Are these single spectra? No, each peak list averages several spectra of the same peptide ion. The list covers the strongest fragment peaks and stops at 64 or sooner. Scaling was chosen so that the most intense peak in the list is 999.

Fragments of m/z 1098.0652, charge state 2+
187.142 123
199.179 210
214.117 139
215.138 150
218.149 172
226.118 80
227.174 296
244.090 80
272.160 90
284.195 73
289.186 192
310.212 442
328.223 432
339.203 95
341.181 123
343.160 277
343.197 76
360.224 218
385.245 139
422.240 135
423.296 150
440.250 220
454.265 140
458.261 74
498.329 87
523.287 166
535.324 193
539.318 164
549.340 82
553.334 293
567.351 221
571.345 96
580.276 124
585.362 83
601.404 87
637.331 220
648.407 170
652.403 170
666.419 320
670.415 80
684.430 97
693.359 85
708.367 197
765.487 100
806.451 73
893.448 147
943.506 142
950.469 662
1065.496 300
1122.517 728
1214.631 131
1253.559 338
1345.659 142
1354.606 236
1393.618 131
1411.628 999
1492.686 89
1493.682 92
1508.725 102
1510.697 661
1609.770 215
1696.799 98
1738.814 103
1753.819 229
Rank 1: DGIFVEDKESPYVN[+0.9840]LIVTR
Match confidence: tentative
Fragment ions:
601.404: y5
637.331: y11-H2O(2+)

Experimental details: The analysed material came from Escherichia coli. Fragmented by HCD.